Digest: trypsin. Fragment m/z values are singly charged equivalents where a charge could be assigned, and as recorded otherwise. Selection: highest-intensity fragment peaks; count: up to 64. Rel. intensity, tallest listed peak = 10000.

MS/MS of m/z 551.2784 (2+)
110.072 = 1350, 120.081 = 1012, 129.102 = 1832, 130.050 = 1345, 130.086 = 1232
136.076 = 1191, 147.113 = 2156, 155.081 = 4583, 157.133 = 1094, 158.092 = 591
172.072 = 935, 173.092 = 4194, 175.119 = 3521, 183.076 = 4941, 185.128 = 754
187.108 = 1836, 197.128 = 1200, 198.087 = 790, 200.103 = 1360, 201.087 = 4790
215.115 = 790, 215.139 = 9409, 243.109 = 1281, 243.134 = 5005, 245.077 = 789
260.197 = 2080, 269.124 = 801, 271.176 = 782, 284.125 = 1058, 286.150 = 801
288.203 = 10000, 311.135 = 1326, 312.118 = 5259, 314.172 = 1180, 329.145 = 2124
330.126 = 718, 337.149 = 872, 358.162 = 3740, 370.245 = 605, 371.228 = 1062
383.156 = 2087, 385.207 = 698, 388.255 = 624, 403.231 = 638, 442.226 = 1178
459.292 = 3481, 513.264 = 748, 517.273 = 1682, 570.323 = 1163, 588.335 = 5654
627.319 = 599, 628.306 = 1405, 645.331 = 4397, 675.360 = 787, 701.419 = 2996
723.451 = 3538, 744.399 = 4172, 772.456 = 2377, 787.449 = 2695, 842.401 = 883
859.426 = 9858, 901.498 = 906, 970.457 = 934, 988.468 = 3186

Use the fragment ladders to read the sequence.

The precursor sits at m/z 551.2784 with charge 2+, so the neutral mass is 1100.542 Da.

y ladder, starting at 19.018 for water plus a proton, read from the C-terminus:
y1 175.119: +156.101 = R
y2 288.203: +113.084 = L/I
y3 403.231: +115.028 = D
y4 517.273: +114.042 = N
y5 645.331: +128.058 = Q
y6 744.399: +99.068 = V
y7 859.426: +115.027 = D
y8 988.468: +129.042 = E
From the last y ion up to MH+: 113.08 = L/I

b ladder, read from the N-terminal end, beginning with a proton (1.007):
b2 243.134: +242.127 = a gap that may be E + L/I, or K + N (this step gives no order)
b3 358.162: +115.028 = D

The sequence assigned to this spectrum is LEDVQNDLR, and its computed mass is 1100.546 Da. The masses do not tell L from I, so that choice is not read from the ladders.

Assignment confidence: near certain
Peak identities: 288.203 is y2, 859.426 is y7, 215.139 is a2, 243.134 is b2, 645.331 is y5, 744.399 is y6, 358.162 is b3, 175.119 is y1, 988.468 is y8, 517.273 is y4, 628.306 is y5-NH3, 243.109 is internal-QN, 970.457 is y8-H2O, 842.401 is y7-NH3, 215.115 is internal-QN-CO, 245.077 is internal-ED, 271.176 is y2-NH3, 403.231 is y3, 627.319 is y5-H2O, 158.092 is y1-NH3